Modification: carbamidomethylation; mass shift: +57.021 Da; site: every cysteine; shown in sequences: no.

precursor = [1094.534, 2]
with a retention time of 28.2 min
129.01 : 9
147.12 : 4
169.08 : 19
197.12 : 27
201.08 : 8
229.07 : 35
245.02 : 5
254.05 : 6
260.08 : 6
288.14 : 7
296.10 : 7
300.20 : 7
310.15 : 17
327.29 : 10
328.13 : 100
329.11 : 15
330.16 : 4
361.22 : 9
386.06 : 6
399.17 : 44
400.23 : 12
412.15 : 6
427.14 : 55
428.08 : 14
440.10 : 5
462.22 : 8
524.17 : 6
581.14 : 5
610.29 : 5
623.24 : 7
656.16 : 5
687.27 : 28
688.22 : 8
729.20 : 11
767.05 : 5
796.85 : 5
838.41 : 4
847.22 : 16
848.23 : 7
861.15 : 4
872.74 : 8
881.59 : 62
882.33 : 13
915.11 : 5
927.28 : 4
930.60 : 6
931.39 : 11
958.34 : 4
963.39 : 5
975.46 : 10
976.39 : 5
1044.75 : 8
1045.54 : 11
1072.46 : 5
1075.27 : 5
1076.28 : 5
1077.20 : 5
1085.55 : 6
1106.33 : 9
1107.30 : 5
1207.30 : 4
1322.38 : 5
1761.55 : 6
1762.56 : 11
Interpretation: VPMVPVGWSEMQCPQTTIK, 0.99
Mods: only the fixed ones | Monoisotopic mass: 2187.0527 Da | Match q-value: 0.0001 | Protein match: Csl4 (Csl4, Q9VKJ4) | Position in protein: 168-186 | Measured neutral mass: 2187.053 Da | Residues the ladder does not order: G7-E10, P14-Q15
What each peak is: y1 at 147.12; y2 at 260.08; y3 at 361.22; y4 at 462.22; y6 at 687.27; y7 at 847.22; y8 at 975.46; y9 at 1106.33; y15(2+) at 881.59; y16(2+) at 931.39; y18(2+) at 1044.75; b2 at 197.12; b3 at 328.13; b4 at 427.14; b5 at 524.17; b6 at 623.24; y1-18 at 129.01; y8-17 at 958.34; b3-18 at 310.15; a2 at 169.08; a3 at 300.20; a4 at 399.17; a8 at 838.41; p-18(2+) at 1085.55; b4 isotope at 428.08; y6 isotope at 688.22; y7 isotope at 848.23; y8 isotope at 976.39; y9 isotope at 1107.30

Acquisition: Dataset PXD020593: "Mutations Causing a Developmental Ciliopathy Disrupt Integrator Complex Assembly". The study covers Drosophila melanogaster and Homo sapiens. Recorded for this sample: strain: S2. Cleaved with trypsin. Mass spectrometer: Orbitrap Fusion. Expect fragment mass errors of up to 0.5 m/z.